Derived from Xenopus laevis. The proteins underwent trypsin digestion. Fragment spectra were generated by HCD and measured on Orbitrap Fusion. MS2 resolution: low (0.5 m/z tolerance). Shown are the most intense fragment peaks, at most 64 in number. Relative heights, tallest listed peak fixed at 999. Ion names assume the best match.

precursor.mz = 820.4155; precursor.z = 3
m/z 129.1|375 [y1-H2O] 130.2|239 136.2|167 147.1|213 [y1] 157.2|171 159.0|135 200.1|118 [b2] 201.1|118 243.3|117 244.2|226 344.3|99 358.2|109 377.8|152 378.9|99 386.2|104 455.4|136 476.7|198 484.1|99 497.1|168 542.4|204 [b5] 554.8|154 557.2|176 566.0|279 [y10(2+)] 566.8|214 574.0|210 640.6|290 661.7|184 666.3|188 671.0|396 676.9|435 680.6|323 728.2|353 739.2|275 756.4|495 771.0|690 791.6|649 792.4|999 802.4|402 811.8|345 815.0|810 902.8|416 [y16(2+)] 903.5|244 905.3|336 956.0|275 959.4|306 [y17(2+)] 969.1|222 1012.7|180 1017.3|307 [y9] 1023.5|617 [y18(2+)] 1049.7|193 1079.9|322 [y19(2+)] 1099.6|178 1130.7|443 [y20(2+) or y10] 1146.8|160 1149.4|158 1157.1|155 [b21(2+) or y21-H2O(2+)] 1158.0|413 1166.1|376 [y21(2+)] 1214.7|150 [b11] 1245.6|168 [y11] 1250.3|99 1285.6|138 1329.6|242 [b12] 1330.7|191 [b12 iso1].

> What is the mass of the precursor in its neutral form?
By the relation M = (m/z − 1.00728) × 3, M is 2458.225 Da.

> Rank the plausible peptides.
KATLQIDQMNADLNAERSNAQK
ID confidence: 99%
Other contenders: none in contention

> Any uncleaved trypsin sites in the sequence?
Yes: after K1 and R17 (2 in all).